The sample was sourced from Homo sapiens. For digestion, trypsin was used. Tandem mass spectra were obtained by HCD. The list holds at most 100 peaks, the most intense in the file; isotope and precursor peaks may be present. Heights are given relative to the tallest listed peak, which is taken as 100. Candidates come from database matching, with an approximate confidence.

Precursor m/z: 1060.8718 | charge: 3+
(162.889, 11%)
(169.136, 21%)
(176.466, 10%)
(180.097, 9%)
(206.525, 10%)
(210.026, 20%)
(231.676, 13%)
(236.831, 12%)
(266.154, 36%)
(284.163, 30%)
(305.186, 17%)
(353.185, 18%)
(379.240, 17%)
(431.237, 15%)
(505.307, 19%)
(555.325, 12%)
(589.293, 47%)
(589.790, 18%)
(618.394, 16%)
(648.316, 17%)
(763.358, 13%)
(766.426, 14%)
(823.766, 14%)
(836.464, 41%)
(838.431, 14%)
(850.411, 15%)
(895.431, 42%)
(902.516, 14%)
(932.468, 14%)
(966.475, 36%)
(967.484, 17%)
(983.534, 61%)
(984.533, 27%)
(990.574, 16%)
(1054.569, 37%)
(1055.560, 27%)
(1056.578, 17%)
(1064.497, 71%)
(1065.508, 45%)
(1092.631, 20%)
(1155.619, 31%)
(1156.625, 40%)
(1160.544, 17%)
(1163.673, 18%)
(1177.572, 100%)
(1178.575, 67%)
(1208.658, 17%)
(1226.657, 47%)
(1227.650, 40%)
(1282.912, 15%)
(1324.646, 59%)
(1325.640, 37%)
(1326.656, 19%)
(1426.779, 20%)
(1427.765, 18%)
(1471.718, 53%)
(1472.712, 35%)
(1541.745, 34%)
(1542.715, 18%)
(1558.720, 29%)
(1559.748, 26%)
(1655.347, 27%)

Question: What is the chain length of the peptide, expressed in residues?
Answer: Residue count: 30.

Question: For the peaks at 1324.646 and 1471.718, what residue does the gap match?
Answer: Spacing 147.072 -> phenylalanine (F), residue mass 147.068.

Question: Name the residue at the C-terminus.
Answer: Lysine, i.e. K.

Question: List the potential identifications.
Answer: [Gln->pyro-Glu]-QLAHQSNSTNIFFSPVSIATAFAM[Oxidation]LSLGTK [high]

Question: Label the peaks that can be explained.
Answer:
* 266.154 = int(SPV-H2O)
* 284.163 = int(SPV)
* 305.186 = y3
* 431.237 = int(FSPV)
* 505.307 = y5
* 589.293 = b11^2+
* 589.790 = b11^2+ 13C
* 618.394 = y6
* 648.316 = b6
* 836.464 = y8
* 983.534 = y9
* 984.533 = y9 13C
* 990.574 = y10-CH4SO
* 1054.569 = y10
* 1064.497 = b10
* 1065.508 = b10 13C
* 1155.619 = y11
* 1156.625 = y11 13C
* 1160.544 = b11-NH3
* 1177.572 = b11
* 1178.575 = b11 13C
* 1208.658 = y12-H2O
* 1226.657 = y12
* 1227.650 = y12 13C
* 1324.646 = b12
* 1325.640 = b12 13C
* 1426.779 = y14
* 1471.718 = b13
* 1472.712 = b13 13C

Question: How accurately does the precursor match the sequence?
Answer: Theoretical m/z = 1060.8727, thus error = -0.8 ppm.